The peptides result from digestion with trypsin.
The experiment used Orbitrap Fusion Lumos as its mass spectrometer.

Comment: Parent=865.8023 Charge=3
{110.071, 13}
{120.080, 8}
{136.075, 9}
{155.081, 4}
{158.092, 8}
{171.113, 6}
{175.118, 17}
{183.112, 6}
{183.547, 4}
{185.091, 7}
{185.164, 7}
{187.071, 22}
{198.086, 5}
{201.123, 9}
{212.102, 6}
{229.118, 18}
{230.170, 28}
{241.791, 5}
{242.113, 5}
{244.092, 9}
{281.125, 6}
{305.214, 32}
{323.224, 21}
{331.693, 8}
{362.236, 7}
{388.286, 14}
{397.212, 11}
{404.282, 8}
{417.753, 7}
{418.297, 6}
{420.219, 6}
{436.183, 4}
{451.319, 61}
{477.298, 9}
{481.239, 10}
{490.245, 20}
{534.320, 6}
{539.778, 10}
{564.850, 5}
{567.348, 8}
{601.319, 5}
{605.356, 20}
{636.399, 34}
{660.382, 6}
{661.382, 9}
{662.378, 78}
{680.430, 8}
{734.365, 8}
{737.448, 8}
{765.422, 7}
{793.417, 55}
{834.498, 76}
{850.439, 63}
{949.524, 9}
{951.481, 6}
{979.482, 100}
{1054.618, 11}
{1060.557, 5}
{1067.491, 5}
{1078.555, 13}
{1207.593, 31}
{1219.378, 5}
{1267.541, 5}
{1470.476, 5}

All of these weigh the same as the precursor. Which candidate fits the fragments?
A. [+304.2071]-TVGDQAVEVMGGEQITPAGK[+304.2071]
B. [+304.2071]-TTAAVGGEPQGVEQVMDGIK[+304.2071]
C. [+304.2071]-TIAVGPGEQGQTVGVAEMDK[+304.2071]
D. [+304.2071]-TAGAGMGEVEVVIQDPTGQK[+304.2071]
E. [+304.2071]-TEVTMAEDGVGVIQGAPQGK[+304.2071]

Selected: D, [+304.2071]-TAGAGMGEVEVVIQDPTGQK[+304.2071]. Matching b and y ions: 1 for A, 1 for B, 1 for C, 15 for D and 3 for E.

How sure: near certain, 99%
Fragment annotation:
451.319  y(1)
636.399  y(3)
737.448  y(4)
834.498  y(5)
417.753  y(5) 2+
949.524  y(6)
477.298  b(2)
534.320  b(3)
605.356  b(4)
662.378  b(5)
793.417  b(6)
850.439  b(7)
979.482  b(8)
1078.555  b(9)
1207.593  b(10)
765.422  a(6)
951.481  a(8)
187.071  int(GE)
201.123  int(EV-CO)
229.118  int(EV)
244.092  int(QD)
305.214  tag ion